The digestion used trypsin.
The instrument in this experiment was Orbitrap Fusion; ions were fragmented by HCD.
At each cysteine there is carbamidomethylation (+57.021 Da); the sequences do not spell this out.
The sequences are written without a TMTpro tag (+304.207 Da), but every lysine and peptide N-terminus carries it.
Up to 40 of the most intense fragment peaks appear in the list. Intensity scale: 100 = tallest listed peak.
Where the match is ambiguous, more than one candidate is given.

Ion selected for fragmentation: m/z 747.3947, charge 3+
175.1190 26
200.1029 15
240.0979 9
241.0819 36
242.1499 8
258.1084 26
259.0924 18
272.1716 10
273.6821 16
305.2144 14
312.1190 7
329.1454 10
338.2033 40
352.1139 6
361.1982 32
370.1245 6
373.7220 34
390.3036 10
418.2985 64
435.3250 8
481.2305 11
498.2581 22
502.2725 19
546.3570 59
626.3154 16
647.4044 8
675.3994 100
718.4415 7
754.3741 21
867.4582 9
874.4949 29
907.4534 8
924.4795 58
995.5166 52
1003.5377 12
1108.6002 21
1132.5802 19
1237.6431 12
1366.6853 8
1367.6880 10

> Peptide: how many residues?
16 amino acid residues.

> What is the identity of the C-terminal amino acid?
Arginine, i.e. R.

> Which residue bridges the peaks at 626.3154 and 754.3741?
Gap: 128.0587 | Match: glutamine (Q) | Residue mass: 128.0586

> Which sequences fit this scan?
LQEAQEELAGLQQHWR
Chance of being right: 99%
Competing matches: none found

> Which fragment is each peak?
175.1190 (y1+) | 200.1029 (internal AQ) | 240.0979 (internal QE-H2O) | 241.0819 (internal EE-H2O) | 242.1499 (internal LQ) | 258.1084 (internal QE) | 259.0924 (internal EE) | 305.2144 (cleaved tag) | 329.1454 (internal QEA) | 361.1982 (y2+) | 390.3036 (a1+) | 418.2985 (b1+) | 481.2305 (y3-NH3+) | 498.2581 (y3+) | 546.3570 (b2+) | 626.3154 (y4+) | 647.4044 (a3+) | 675.3994 (b3+) | 754.3741 (y5+) | 867.4582 (y6+) | 874.4949 (b5+) | 907.4534 (y7-NH3+) | 924.4795 (y7+) | 995.5166 (y8+) | 1003.5377 (b6+) | 1108.6002 (y9+) | 1132.5802 (b7+) | 1237.6431 (y10+) | 1366.6853 (y11+) | 1367.6880 (y11+ 13C)